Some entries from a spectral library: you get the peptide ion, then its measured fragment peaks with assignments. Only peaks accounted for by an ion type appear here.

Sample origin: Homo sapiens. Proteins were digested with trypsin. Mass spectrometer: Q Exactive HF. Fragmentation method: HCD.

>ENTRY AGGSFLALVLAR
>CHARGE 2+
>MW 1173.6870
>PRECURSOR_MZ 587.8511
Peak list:
	86.0969, 78 = immonium L/I
	120.0810, 20 = immonium F
	129.0659, 19 = b2
	175.1171, 21 = y1
	359.2378, 21 = y3
	571.3962, 25 = y5
	642.4313, 100 = y6
	755.5126, 69 = y7
	902.5856, 32 = y8
P(correct): 0.99

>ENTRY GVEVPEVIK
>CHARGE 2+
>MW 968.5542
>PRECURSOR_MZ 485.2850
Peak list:
	70.0657, 38 = immonium P
	72.0813, 49 = immonium V
	84.0450, 12 = immonium E-18
	84.0812, 30 = immonium K-17
	86.0969, 100 = immonium L/I
	102.0552, 15 = immonium E
	129.1023, 99 = a2
	130.0868, 15 = y1-17
	147.1128, 26 = y1
	157.0974, 30 = b2
	169.1335, 6 = int(VP-28)
	197.1287, 6 = int(VP)
	199.1086, 7 = int(PE-28)
	227.1022, 17 = int(PE)
	260.1963, 11 = y2
	286.1397, 7 = b3
	293.1848, 5 = y5^2
	326.1703, 25 = int(EVP)
	359.2648, 5 = y3
	439.2547, 5 = int(PEVI)
	488.3102, 5 = y4
	585.3606, 21 = y5
	684.4276, 8 = y6
	710.3713, 4 = b7
	813.4787, 4 = y7
P(correct): 0.99